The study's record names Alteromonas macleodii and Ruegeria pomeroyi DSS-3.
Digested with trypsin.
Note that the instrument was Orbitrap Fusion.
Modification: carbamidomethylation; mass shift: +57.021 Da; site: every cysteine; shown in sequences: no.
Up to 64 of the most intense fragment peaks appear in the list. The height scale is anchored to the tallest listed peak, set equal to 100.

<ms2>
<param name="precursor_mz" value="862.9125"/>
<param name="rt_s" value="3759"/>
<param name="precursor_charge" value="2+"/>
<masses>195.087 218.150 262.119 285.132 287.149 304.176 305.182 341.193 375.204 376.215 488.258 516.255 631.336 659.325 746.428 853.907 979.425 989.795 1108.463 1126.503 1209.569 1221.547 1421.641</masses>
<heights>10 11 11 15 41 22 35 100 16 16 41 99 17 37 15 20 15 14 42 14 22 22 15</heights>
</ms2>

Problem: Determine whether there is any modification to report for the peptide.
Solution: Yes, this peptide carries deamidation on N4.

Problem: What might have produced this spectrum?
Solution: FRPN[Deamidated]GQYDEIQASAK (prob. 99%)

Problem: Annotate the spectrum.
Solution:
218.150	y2
287.149	b2-NH3
304.176	b2
305.182	y3
376.215	y4
488.258	a4
516.255	b4
853.907	precursor-H2O 2+
979.425	b8
1108.463	b9
1209.569	y11
1221.547	b10
1421.641	y13

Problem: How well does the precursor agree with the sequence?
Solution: Calculation gives m/z 862.9156, hence an error of -3.5 ppm.